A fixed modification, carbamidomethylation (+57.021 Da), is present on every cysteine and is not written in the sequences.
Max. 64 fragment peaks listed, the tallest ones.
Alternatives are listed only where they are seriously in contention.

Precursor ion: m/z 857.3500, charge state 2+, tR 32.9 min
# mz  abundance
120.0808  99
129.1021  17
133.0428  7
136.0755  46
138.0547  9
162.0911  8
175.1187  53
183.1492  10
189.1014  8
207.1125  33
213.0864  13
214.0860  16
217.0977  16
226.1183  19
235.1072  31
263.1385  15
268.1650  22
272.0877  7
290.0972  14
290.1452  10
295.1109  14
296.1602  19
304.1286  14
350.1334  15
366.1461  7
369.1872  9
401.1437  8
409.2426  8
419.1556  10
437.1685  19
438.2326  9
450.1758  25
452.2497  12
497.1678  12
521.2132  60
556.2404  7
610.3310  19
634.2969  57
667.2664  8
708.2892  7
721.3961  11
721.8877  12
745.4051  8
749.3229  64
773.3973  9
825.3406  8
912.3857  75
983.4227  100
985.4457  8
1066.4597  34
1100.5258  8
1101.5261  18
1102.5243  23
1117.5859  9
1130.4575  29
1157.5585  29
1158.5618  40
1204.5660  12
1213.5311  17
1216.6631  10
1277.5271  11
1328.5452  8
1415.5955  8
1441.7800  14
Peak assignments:
175.1187,y1 +R
290.1452,y2 +D
450.1758,y3 +C
521.2132,y4 +A
634.2969,y5 +I
749.3229,y6 +D
912.3857,y7 +Y
983.4227,y8 +A
1130.4575,y9 +M(ox)
1277.5271,y10 +F
235.1072,b2 +FS
437.1685,b4 +SD
1066.4597,y9-CH4SO
1213.5311,y10-CH4SO
1415.5955,y12-CH4SO
217.0977,b2-H2O
304.1286,b3-H2O
419.1556,b4-H2O
667.2664,b6-CH4SO
207.1125,a2
272.0877,internal SSD-H2O
290.0972,internal SSD
295.1109,internal FM(ox)
350.1334,internal SDF
366.1461,internal FM(ox)A
497.1678,internal SDFM(ox)
120.0808,Imm-F
133.0428,Imm-C(cam)
136.0755,Imm-Y
Rank 1: FSSDFM(ox)AYDIACDR [very strong, 99%]
Error: +2.6 ppm
Matched intensity: 66%
Backbone bonds with an ion: 11 of 13
Protein match: Attractin (ATRN, O75882)
Location: 586-599
Taxon: Homo sapiens
Neutral mass: 1712.685 Da
Order taken from the database: F1-S2, S3-D4

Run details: This sample is of Homo sapiens origin. Sample conditions: material: urine; clinical group: healthy; extract: protein fraction (ultrafiltration retentate, digested); fraction: fraction 3-5; method: LC-MS/MS, Q Exactive. For these spectra the fragmentation method was HCD.